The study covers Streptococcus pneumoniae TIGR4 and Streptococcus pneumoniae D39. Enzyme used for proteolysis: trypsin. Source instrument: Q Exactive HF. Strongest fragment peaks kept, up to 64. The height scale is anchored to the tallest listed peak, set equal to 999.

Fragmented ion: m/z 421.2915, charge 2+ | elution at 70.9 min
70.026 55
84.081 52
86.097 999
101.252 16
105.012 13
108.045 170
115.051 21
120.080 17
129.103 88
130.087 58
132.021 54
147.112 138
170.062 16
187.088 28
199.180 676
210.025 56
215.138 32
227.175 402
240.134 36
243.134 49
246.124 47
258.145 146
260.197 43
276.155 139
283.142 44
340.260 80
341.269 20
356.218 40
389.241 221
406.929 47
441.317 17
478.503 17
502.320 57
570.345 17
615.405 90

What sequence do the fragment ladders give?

Precursor m/z 421.2915, charge 2+, neutral mass 840.568 Da.

With water plus a proton (19.018) as the starting point, the y ladder from the C-terminus reads:
y1 147.112: +128.094 = K
y2 276.155: +129.043 = E
y3 389.241: +113.086 = L/I
y4 502.320: +113.079 = L/I
y5 615.405: +113.085 = L/I
What remains between the final y ion and the whole peptide (MH+)? 226.17 = possibly L/I + L/I

From a start of one proton (1.007), the b ions read from the N-terminal end:
b2 227.175: +226.168 = possibly L/I + L/I
b3 340.260: +113.085 = L/I

Sequence with mass gaps: {226.168}LLLEK. Leu and Ile weigh the same, so both are written L.

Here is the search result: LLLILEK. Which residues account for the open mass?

LL accounts for the 226.168 gap (calc. 226.168).
Total: 840.568 Da calculated, 840.568 Da from the precursor.

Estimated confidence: secure, 99%
Annotation: 84.08 = imm(K-NH3) | 86.10 = imm(L/I) | 129.10 = y1-H2O | 130.09 = y1-NH3 | 147.11 = y1 | 199.18 = a2 | 215.14 = LE-CO internal | 227.18 = b2 | 243.13 = LE internal | 258.15 = y2-H2O | 276.16 = y2 | 340.26 = b3 | 356.22 = ILE internal | 389.24 = y3 | 502.32 = y4 | 615.41 = y5